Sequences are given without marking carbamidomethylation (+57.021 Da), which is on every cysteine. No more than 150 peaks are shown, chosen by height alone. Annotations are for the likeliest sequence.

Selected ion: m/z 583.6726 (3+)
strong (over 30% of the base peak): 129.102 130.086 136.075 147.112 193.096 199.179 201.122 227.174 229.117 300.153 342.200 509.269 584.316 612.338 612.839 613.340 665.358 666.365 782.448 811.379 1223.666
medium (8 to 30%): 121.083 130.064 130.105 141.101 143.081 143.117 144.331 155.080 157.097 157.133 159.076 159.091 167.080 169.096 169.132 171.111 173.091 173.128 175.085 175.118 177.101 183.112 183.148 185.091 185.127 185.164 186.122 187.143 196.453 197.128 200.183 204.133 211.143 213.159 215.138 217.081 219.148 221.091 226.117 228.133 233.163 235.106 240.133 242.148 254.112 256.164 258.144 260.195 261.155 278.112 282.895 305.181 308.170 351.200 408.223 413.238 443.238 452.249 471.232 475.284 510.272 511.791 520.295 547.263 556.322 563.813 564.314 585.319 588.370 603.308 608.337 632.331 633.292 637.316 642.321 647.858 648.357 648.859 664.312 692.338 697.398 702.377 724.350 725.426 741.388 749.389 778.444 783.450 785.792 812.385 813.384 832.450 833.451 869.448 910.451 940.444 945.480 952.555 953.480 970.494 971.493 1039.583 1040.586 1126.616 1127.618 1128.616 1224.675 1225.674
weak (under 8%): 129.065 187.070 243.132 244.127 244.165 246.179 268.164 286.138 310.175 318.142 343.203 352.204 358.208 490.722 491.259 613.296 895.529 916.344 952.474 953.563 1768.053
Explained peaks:
* 147.11 = y1
* 305.18 = y3
* 475.28 = y5
* 588.37 = y6
* 725.43 = y7
* 782.45 = y8
* 895.53 = y9
* 952.56 = y10
* 1039.58 = y11
* 520.30 = y11(2+)
* 1126.62 = y12
* 563.81 = y12(2+)
* 1223.67 = y13
* 612.34 = y13(2+)
* 647.86 = y14(2+)
* 227.17 = b2
* 342.20 = b3
* 129.10 = y1-H2O
* 130.09 = y1-NH3
* 201.12 = y4-NH3(2+)
* 199.18 = a2
* 228.13 = internal GLG
* 240.13 = internal SGL-H2O
* 258.14 = internal SGL
* 300.15 = internal DLA
* 413.24 = internal LDLA
* 130.11 = y1-H2O isotope
* 200.18 = a2 isotope
* 343.20 = b3 isotope
* 564.31 = y12(2+) isotope
* 612.84 = y13(2+) isotope
* 613.34 = y13(2+) 2nd isotope
* 648.36 = y14(2+) isotope
* 648.86 = y14(2+) 2nd isotope
* 783.45 = y8 isotope
* 953.56 = y10 isotope
* 1040.59 = y11 isotope
* 1127.62 = y12 isotope
* 1128.62 = y12 2nd isotope
* 1224.68 = y13 isotope
* 1225.67 = y13 2nd isotope
Best candidate: LLDLAPSSGLGHLGLGTK [probable]
Modifications: none | Monoisotopic mass: 1747.9832 Da | Precursor mass error: +7.3 ppm | Matched intensity: 40% | Cleavages seen: 14 of 17 | Organism: Sparus aurata | Observed mass: 1747.996 Da | Order taken from the database: G14-L15, G16-T17
Probable co-eluting peptide: IGHYILGDTLGVGTFGK (3+), giving b2 171.11, y2 204.13, b3 308.17, y3 351.20, y4 452.25, b4 471.23, y5 509.27, b5 584.32, y6 608.34, y7 665.36, b6 697.40, y8 778.44, b8 869.45, b9 970.49

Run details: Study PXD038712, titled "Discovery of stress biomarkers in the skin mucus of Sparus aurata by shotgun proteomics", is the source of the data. Species of origin: Sparus aurata. Sample details: material: skin mucus; treatment: hypoxia. The digesting enzyme was trypsin. Acquired on Q Exactive.